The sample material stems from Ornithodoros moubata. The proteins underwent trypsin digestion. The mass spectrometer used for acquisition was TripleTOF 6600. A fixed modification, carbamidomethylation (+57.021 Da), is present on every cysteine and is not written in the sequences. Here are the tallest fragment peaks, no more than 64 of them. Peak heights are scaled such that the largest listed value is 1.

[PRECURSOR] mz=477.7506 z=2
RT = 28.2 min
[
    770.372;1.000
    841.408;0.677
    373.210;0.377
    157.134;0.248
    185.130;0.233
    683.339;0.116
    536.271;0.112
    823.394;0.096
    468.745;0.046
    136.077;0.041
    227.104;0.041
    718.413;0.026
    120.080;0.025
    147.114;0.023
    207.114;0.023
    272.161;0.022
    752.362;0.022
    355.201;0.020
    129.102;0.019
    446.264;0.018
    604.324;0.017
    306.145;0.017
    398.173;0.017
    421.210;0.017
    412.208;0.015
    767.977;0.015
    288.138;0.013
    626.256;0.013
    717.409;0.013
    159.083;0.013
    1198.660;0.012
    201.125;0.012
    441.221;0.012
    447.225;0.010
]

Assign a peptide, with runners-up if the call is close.
IASFYPEK (prob. 99%)

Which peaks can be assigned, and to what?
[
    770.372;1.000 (y6)
    841.408;0.677 (y7)
    373.210;0.377 (y3)
    157.134;0.248 (a2)
    185.130;0.233 (b2)
    683.339;0.116 (y5)
    536.271;0.112 (y4)
    823.394;0.096 (y7-H2O)
    468.745;0.046 (prec-H2O^2+)
    136.077;0.041 (immonium Y)
    227.104;0.041 (internal PE)
    718.413;0.026 (unknown)
    120.080;0.025 (immonium F)
    147.114;0.023 (y1)
    207.114;0.023 (unknown)
    272.161;0.022 (b3)
    752.362;0.022 (y6-H2O)
    355.201;0.020 (y3-H2O)
    129.102;0.019 (y1-H2O)
    446.264;0.018 (unknown)
    604.324;0.017 (unknown)
    306.145;0.017 (internal ASF)
    398.173;0.017 (internal SFY)
    421.210;0.017 (y7^2+)
    412.208;0.015 (y7-H2O^2+)
    767.977;0.015 (unknown)
    288.138;0.013 (unknown)
    626.256;0.013 (unknown)
    717.409;0.013 (unknown)
    159.083;0.013 (unknown)
    1198.660;0.012 (unknown)
    201.125;0.012 (unknown)
    441.221;0.012 (unknown)
    447.225;0.010 (unknown)
]

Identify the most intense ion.
What appears at m/z 770.372 is y6, namely the last 6 residues (SFYPEK), charge 1+.